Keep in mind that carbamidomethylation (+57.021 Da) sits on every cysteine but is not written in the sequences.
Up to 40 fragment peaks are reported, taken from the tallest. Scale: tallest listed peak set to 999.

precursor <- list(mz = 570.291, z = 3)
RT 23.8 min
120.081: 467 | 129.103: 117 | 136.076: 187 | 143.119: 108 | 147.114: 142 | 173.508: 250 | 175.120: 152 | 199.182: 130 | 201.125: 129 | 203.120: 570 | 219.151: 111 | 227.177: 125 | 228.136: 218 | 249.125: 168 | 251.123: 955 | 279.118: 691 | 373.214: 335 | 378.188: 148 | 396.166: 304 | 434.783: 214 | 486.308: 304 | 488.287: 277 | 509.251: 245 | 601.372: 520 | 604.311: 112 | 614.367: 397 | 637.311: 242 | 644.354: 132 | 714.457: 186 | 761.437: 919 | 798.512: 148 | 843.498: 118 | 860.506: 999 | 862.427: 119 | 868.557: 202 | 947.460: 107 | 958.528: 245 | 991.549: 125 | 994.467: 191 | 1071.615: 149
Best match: ISAYDVIMENSIPEK
Confidence: probable
Mods: none
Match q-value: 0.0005
From protein: Phosphoribosylaminoimidazole-succinocarboxamide synthase (ADE1, P27616)
Residues: 39-53
Observed mass: 1707.851 Da
Annotated peaks:
y1-H2O 129.103
imm. Y 136.076
y1 147.114
b2 201.125
y3 373.214
y8 947.460

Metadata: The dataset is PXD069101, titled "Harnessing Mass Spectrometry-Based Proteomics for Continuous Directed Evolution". The sample is from Saccharomyces cerevisiae. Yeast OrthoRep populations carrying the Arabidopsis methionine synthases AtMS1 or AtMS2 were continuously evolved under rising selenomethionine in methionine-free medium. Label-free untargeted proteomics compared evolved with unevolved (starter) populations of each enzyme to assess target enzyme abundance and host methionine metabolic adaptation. Sample conditions: method: nano C18 LC, Orbitrap Fusion DDA, label-free. Enzyme used for proteolysis: trypsin. For these spectra the fragmentation method was HCD.